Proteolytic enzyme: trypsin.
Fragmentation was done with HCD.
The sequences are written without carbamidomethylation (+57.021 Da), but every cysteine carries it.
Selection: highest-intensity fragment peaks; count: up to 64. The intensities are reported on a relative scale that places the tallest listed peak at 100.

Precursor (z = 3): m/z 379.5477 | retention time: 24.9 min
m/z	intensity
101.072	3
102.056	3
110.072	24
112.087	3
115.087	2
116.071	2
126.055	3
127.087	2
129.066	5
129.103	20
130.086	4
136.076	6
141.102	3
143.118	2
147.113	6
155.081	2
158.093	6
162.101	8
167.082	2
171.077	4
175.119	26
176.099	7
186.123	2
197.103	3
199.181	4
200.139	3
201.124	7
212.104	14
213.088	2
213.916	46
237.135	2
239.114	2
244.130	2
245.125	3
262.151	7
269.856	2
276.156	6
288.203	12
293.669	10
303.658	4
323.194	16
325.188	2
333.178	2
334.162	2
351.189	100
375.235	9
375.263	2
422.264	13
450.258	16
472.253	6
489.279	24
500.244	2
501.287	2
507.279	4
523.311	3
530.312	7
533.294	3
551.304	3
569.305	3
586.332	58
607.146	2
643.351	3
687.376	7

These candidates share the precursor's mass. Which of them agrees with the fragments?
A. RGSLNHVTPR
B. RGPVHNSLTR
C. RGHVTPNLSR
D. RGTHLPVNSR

C

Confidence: 99%
Peak labels: 175.119 is y_1, 262.151 is y_2, 375.235 is y_3, 489.279 is y_4, 586.332 is y_5, 293.669 is y_5^2, 687.376 is y_6, 351.189 is b_3, 176.099 is b_3^2, 450.258 is b_4, 551.304 is b_5, 276.156 is b_5^2, 158.093 is y_1-NH3, 245.125 is y_2-NH3, 472.253 is y_4-NH3, 569.305 is y_5-NH3, 197.103 is b_2-NH3, 333.178 is b_3-H2O, 334.162 is b_3-NH3, 533.294 is b_5-H2O, 323.194 is a_3, 422.264 is a_4, 523.311 is a_5, 201.124 is VT internal, 212.104 is PN internal, 237.135 is HV internal, 325.188 is PNL internal, 110.072 is immonium H, 112.087 is immonium R-NH3